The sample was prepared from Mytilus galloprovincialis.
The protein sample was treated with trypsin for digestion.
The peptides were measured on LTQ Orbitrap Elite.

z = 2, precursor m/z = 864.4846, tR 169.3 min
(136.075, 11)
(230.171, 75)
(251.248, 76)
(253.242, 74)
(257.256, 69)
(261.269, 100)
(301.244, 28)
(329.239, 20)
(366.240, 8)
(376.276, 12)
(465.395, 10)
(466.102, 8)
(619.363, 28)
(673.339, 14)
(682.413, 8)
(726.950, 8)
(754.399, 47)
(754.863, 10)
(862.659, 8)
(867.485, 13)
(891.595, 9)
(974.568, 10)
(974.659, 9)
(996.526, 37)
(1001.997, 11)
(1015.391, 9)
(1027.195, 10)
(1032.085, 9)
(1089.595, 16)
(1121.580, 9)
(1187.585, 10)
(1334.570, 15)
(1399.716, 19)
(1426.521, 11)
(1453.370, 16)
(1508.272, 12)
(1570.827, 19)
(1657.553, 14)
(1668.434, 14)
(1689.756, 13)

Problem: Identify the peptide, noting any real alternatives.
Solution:
* [TMT6plex]-VYFDIEIGGEK[TMT6plex]: firm

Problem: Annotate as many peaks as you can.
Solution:
* 230.17 = intact tag
* 754.40 = b4
* 996.53 = b6
* 619.36 = y4
* 301.24 = a1
* 329.24 = b1
* 1089.60 = y8
* 867.49 = b5
* 376.28 = y1
* 136.08 = immonium Y
* 974.57 = y7

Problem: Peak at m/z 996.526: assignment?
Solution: m/z 996.526 = b6; the first 6 residues (VYFDIE), charge 1+.

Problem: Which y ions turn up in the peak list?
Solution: y1, y4, y7 and y8.

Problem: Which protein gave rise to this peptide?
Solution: Peptidyl-prolyl cis-trans isomerase (MGAL_10B022338, A0A8B6C6Z2), residues 29 to 39.

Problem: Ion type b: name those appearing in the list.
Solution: b1, b4, b5 and b6.